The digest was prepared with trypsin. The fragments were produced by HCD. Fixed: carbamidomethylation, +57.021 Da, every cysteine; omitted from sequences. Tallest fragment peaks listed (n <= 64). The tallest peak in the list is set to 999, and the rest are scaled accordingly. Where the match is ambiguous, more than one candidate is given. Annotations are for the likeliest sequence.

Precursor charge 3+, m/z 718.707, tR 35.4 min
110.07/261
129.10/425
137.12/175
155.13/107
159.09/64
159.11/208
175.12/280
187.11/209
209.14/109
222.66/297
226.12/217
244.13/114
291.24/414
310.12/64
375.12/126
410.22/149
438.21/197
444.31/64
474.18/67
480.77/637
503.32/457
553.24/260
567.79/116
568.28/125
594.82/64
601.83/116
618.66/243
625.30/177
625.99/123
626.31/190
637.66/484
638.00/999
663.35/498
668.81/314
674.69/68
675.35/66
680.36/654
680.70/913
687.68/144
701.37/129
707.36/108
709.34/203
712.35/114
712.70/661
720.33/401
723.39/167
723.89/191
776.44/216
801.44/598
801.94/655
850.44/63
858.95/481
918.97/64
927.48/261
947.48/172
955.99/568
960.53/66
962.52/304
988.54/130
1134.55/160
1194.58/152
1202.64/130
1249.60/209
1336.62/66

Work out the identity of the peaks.
ion	m/z
H immonium	110.07
y1	175.12
y3(2+)	222.66
b2-H2O	226.12
b2	244.13
int(GHD)	310.12
a4	410.22
b4	438.21
y3	444.31
y8(2+)	480.77
b5	553.24
y10(2+)	594.82
y16(3+)	618.66
y17(3+)	637.66
y17(3+)+i	638.00
y18(3+)	680.36
y18(3+)+i	680.70
p-H2O(3+)	712.70
y12(2+)	723.39
y12(2+)+i	723.89
y14(2+)	801.44
y14(2+)+i	801.94
y15-NH3(2+)	850.44
y15(2+)	858.95
y16-NH3(2+)	918.97
y16(2+)	927.48
y17-NH3(2+)	947.48
y17(2+)	955.99
y8	960.53
b11	1194.58

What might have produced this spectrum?
DKGHDGVKELDSLNSDRLR (0.99)